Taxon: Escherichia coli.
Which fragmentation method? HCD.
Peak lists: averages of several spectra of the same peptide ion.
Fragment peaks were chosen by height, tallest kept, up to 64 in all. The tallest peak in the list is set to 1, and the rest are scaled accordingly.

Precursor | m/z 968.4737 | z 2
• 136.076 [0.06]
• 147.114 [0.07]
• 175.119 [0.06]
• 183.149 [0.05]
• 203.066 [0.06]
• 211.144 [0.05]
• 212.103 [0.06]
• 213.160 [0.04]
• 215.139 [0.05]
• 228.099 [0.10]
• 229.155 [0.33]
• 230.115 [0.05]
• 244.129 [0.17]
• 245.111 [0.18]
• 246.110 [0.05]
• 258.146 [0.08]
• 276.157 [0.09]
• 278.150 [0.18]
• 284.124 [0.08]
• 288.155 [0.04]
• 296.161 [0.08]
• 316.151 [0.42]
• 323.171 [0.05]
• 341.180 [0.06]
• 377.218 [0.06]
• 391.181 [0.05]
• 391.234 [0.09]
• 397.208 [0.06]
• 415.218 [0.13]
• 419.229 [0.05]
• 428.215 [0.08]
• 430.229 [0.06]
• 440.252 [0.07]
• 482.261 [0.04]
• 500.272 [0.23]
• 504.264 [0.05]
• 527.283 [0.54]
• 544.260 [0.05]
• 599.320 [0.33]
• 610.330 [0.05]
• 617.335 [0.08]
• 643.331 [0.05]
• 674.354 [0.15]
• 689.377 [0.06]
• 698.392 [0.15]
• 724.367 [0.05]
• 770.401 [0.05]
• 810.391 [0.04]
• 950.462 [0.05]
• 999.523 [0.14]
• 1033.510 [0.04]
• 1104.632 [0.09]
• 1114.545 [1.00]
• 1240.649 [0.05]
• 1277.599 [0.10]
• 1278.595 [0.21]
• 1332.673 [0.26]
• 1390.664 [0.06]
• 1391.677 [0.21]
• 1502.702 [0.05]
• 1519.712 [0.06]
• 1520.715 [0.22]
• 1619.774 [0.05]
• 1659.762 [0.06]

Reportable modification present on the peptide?
No modifications to list.

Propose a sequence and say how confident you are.
SDLVELCLAACEGKLDEK (99%)

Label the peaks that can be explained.
147.11,y1
203.07,b2
258.15,y2-H2O
276.16,y2
288.16,a3
316.15,b3
391.18,y3
397.21,b4-H2O
415.22,b4
504.26,y4
544.26,b5
689.38,y6

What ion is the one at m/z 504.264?
m/z 504.264 is identified as y4, representing the last 4 residues (LDEK), charge 1+.

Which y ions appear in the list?
y1, y2, y3, y4 and y6.

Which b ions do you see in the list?
b2, b3, b4 and b5.